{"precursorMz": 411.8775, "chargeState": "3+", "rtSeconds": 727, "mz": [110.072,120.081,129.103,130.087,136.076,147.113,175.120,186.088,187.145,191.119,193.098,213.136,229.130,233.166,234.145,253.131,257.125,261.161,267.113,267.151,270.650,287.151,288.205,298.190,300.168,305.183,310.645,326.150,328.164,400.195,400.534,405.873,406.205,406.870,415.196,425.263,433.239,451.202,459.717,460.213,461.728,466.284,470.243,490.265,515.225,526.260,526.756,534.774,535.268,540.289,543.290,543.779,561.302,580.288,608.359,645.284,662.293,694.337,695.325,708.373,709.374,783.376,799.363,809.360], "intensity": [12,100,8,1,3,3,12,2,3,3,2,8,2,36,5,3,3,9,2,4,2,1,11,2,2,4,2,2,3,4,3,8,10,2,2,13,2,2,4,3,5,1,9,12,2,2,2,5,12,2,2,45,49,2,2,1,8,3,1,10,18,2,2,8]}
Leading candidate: FFRENDHIR 99%
Molecular formula: C55H80N18O15
Theoretical neutral mass: 1232.6051 Da
Precursor error: +4.5 ppm
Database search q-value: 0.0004
Precursor neutral mass: 1232.611 Da
Matched peaks: H immonium (110.07), F immonium (120.08), y1+ (175.12), y3++ (213.14), a2+ (267.15), y4++ (270.65), y2+ (288.21), internal REN (400.20), prec-H2O+++ (405.87), prec-NH3+++ (406.21), y3+ (425.26), b3-H2O+ (433.24), y7-NH3++ (461.73), y7++ (470.24), internal REND (515.23), y8-H2O++ (534.77), y8-NH3++ (535.27), y4+ (540.29), y8++ (543.78), b4+ (580.29), b5+ (694.34), y6+ (783.38), b6+ (809.36)

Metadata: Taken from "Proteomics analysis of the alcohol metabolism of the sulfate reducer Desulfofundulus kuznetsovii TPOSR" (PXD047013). Sample from Desulfofundulus sp. TPOSR. Conditions of this sample: strain: TPOSR (DSM 110707); genome: GCF_011393055.1; material: cells; treatment: methanol (20 mM) as electron donor; time: mid-exponential phase. The protease used was trypsin. The mass spectrometer used was Orbitrap Exploris 480, with HCD as the fragmentation method.